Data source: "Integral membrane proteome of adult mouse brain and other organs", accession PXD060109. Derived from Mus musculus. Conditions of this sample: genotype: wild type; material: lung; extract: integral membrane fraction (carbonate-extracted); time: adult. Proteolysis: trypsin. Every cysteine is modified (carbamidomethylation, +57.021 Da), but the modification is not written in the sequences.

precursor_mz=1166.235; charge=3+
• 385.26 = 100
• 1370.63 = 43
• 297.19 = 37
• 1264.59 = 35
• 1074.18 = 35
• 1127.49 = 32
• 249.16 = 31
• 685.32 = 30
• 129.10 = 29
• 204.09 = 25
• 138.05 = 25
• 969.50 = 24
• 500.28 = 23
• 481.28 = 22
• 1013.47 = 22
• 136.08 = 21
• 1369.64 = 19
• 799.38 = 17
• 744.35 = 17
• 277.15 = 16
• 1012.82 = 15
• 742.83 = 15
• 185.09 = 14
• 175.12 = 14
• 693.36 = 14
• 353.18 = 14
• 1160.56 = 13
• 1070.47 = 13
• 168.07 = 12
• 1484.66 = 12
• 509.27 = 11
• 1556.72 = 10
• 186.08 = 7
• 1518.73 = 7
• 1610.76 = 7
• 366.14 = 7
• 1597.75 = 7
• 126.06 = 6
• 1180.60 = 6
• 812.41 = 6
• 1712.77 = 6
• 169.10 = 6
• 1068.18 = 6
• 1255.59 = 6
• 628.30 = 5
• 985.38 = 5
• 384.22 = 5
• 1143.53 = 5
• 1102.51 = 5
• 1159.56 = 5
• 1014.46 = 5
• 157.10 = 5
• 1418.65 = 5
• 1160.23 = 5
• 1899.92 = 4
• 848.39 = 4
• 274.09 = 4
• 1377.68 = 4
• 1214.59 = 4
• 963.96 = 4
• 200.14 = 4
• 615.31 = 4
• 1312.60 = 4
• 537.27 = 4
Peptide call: YLPSPAKPDPNLYNTLDLN[Deamidated]GGKGGPGDEDDPLR
How sure: high, 99%
Mods: deamidation on N19
Monoisotopic mass: 3495.6794 Da
Explained intensity: 76%
Protein match: Band 3 anion transport protein (Slc4a1, P04919)
Location: 360-392
Species: Mus musculus
Neutral mass: 3495.683 Da
Stretches of unproven order: Y1-L2, P3-S4, P5-K7, P8-D9, P10-N11, Y13-N14, T15-L16, G24-D27, P31-L32
Matched peaks:
• 385.26 = 100 "y3+"
• 1370.63 = 43 "y26++"
• 297.19 = 37 "int PAK"
• 1264.59 = 35 "y24++"
• 1074.18 = 35 "y31+++"
• 1127.49 = 32 "y11+"
• 249.16 = 31 "a2+"
• 685.32 = 30 "y14++"
• 129.10 = 29 "unknown"
• 204.09 = 25 "unknown"
• 138.05 = 25 "unknown"
• 969.50 = 24 "b9+"
• 500.28 = 23 "y4+"
• 481.28 = 22 "int PSPAK"
• 1013.47 = 22 "unknown"
• 136.08 = 21 "imm(Y)"
• 1369.64 = 19 "y14+"
• 799.38 = 17 "y16++"
• 744.35 = 17 "y6+"
• 277.15 = 16 "b2+"
• 1012.82 = 15 "unknown"
• 742.83 = 15 "y15++"
• 185.09 = 14 "int PS"
• 175.12 = 14 "y1+"
• 693.36 = 14 "unknown"
• 353.18 = 14 "int PSPA"
• 1160.56 = 13 "parent-NH3+++"
• 1070.47 = 13 "y10+"
• 168.07 = 12 "unknown"
• 1484.66 = 12 "y15+"
• 509.27 = 11 "int PAKPD"
• 1556.72 = 10 "b30++"
• 186.08 = 7 "unknown"
• 1518.73 = 7 "y29++"
• 1610.76 = 7 "y31++"
• 366.14 = 7 "unknown"
• 1597.75 = 7 "y16+"
• 126.06 = 6 "unknown"
• 1180.60 = 6 "b11+"
• 812.41 = 6 "unknown"
• 1712.77 = 6 "y17+"
• 169.10 = 6 "int PA"
• 1068.18 = 6 "unknown"
• 1255.59 = 6 "y12+"
• 628.30 = 5 "y12++"
• 985.38 = 5 "unknown"
• 384.22 = 5 "int SPAK"
• 1143.53 = 5 "unknown"
• 1102.51 = 5 "y21++"
• 1159.56 = 5 "unknown"
• 1014.46 = 5 "unknown"
• 157.10 = 5 "int PS-CO"
• 1418.65 = 5 "unknown"
• 1160.23 = 5 "parent-H2O+++"
• 1899.92 = 4 "unknown"
• 848.39 = 4 "unknown"
• 274.09 = 4 "unknown"
• 1377.68 = 4 "unknown"
• 1214.59 = 4 "unknown"
• 963.96 = 4 "y19++"
• 200.14 = 4 "int AK"
• 615.31 = 4 "y5+"
• 1312.60 = 4 "y13+"
• 537.27 = 4 "int PDPNL"